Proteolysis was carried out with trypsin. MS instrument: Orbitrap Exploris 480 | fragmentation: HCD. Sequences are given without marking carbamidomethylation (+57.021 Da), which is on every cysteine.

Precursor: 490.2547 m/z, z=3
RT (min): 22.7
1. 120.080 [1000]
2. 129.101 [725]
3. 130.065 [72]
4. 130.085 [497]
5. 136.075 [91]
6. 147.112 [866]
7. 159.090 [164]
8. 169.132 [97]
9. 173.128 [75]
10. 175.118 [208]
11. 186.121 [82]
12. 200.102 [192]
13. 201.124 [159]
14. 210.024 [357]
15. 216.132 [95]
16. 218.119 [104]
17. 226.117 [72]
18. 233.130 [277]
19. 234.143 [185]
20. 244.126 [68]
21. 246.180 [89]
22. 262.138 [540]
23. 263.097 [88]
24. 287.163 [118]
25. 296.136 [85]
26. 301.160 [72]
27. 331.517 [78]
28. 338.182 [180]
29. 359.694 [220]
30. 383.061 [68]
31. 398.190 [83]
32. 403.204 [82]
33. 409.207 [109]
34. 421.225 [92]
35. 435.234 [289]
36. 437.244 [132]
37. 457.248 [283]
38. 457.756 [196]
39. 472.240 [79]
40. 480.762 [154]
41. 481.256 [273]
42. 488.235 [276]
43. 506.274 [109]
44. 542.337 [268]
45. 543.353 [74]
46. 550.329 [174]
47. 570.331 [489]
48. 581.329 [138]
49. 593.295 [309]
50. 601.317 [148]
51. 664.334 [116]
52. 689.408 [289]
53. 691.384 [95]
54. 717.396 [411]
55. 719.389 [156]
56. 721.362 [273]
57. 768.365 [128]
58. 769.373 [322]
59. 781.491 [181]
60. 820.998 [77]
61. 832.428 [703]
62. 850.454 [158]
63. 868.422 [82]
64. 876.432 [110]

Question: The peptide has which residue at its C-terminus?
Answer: R, that is, arginine.

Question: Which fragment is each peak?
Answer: 175.118 = y1 +R; 338.182 = y2 +Y; 435.234 = y3 +P; 218.119 = y3²⁺; 506.274 = y4 +A; 593.295 = y5 +S; 664.334 = y6 +A; 721.362 = y7 +G; 868.422 = y8 +F; 488.235 = b5; 601.317 = b6 +L; 301.160 = b6²⁺; 403.204 = b8²⁺ +FG; 876.432 = b9 +A; 200.102 = b4-H2O²⁺; 120.080 = imm(F); 136.075 = imm(Y)

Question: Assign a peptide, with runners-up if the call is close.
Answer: AAHHALFGASAPYR [0.99]

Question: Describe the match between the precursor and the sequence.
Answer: The mass error is +3.5 ppm, as the calculated m/z is 490.2530.

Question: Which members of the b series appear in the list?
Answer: b5, b6, b8 and b9.

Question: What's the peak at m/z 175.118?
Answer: The peak at m/z 175.118 is assigned to y1, which represents the last residue (R), charge 1+.